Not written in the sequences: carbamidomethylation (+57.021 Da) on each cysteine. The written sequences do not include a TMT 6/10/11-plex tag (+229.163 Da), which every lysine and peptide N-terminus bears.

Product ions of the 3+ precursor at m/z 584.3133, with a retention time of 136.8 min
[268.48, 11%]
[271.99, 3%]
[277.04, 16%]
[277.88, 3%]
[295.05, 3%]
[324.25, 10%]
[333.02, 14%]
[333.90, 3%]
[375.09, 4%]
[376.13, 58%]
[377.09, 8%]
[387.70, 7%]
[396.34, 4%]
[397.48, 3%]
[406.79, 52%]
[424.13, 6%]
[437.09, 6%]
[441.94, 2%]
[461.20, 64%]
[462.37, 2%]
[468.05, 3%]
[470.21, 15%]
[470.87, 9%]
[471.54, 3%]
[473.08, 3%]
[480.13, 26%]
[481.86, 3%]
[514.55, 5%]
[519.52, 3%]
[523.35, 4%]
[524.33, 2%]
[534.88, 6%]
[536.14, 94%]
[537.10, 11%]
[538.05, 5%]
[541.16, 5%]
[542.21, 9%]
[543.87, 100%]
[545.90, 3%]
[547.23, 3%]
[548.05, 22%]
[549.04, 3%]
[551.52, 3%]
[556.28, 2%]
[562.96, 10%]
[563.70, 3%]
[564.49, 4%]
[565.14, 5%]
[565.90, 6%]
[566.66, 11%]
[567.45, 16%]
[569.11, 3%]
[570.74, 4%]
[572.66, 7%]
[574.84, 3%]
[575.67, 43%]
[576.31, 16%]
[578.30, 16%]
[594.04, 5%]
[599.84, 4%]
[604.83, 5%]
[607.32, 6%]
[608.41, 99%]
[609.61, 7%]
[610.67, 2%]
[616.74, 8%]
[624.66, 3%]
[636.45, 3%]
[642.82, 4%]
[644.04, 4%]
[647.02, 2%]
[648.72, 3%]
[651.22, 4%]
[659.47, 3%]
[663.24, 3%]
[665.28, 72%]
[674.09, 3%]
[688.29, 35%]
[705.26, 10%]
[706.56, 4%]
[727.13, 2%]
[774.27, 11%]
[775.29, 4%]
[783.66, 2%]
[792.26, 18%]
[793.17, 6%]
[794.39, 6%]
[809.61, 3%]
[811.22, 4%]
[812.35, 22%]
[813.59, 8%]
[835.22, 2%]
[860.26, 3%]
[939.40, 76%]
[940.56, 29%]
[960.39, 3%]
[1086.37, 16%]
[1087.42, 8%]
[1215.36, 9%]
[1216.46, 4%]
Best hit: ALQYSFFECK
Reliability: 99%
Intensity explained: 69%
Backbone bonds with an ion: 7 of 9
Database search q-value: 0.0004
Protein: Cytochrome c oxidase assembly factor 5 (Coa5, Q99M07)
Residues: 49-58
Species: Mus musculus
Neutral mass: 1749.918 Da
Order taken from the database: A1-Q3
Assignments: y2++ at 268.48; y3++ at 333.02; y1 at 376.13; y1 M+1 at 377.09; y4++ at 406.79; b6-H2O++ at 461.20; b6++ at 470.21; y5++ at 480.13; y2 at 536.14; y2 M+1 at 537.10; b3 at 542.21; b7++ at 543.87; precursor-H2O+++ at 578.30; b8++ at 608.41; y3 at 665.28; b9++ at 688.29; b4 at 705.26; b5-H2O at 774.27; b5-H2O M+1 at 775.29; b5 at 792.26; b5 M+1 at 793.17; y4 at 812.35; b6 at 939.40; b6 M+1 at 940.56; b7 at 1086.37; b7 M+1 at 1087.42; b8 at 1215.36; b8 M+1 at 1216.46

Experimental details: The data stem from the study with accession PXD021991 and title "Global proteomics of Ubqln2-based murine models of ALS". The study's record names Homo sapiens and Mus musculus. Conditions of this sample: material: hippocampus; tmt channels: Ubqln2 knockout and wild type littermates mixed; method: TMT10-plex SPS-MS3, Orbitrap Fusion; fraction: 5. The digestion used trypsin. The data were collected using CID fragmentation. Fragment m/z values are accurate only to about 0.5.